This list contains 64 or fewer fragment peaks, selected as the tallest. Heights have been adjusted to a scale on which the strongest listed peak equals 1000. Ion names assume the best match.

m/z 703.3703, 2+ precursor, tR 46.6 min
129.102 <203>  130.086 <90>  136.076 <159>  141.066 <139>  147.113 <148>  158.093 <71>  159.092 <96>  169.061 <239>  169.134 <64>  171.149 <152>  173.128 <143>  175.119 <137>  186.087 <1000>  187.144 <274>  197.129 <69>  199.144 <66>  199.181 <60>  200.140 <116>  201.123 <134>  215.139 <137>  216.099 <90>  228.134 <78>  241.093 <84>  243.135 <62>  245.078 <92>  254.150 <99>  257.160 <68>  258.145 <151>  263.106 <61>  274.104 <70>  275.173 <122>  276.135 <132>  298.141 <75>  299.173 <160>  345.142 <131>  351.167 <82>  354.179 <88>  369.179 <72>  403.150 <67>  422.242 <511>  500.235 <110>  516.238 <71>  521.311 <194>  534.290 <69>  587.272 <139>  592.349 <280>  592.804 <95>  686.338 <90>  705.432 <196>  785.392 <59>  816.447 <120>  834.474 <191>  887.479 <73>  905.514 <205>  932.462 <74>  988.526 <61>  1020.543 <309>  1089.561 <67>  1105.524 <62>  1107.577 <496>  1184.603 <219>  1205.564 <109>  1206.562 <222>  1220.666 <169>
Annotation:
y1-H2O 129.102
y1-NH3 130.086
y1 147.113
a2 158.093
b2-NH3 169.061
internal-LS-CO 173.128
b2 186.087
internal-NL-CO 200.140
internal-LS 201.123
internal-EI-CO 215.139
internal-NL 228.134
internal-EI 243.135
y2-H2O 257.160
y2-NH3 258.145
internal-SDA 274.104
y2 275.173
internal-FQ 276.135
b3 299.173
b4-NH3 369.179
internal-SDAE 403.150
y3 422.242
y4 521.311
y5 592.349
y6 705.432
y7 834.474
y8 905.514
y9 1020.543
y10-H2O 1089.561
y10 1107.577
y11 1220.666
Top hit: ANLSDAEIAVFQK
Match probability: 0.99
Elemental formula: C62H100N16O21
Precursor error: +0.8 ppm
Intensity explained: 62%
Measured neutral mass: 1404.726 Da
Order taken from the database: A1-N2

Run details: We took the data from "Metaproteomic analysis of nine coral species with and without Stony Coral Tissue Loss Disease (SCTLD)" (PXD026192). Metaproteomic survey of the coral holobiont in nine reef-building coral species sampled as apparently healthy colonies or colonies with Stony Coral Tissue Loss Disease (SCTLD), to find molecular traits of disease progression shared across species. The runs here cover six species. Recorded for this sample: organism: Dichocoenia stokesii; material: coral nubbin (tissue with skeleton). Proteolysis was carried out with trypsin. Run on Orbitrap Fusion Lumos.